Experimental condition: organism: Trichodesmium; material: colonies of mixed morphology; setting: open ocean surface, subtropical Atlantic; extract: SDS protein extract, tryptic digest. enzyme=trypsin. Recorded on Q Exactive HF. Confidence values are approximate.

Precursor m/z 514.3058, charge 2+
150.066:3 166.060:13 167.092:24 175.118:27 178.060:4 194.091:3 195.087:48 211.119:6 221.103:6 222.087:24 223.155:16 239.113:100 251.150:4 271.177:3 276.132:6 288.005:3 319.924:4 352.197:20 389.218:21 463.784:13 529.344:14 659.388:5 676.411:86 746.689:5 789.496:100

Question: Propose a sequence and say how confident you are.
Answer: THIFQLLR
Chance of being right: 99%
Other possibilities: none found

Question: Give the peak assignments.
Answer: {"175.118": "y1", "529.344": "y4", "676.411": "y5", "789.496": "y6", "463.784": "y7++", "239.113": "b2", "352.197": "b3", "271.177": "y2-NH3", "659.388": "y5-NH3", "221.103": "b2-H2O", "211.119": "a2", "223.155": "internal-HI-CO", "251.150": "internal-HI", "276.132": "internal-FQ", "389.218": "internal-IFQ"}

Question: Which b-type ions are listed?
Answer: b2 and b3.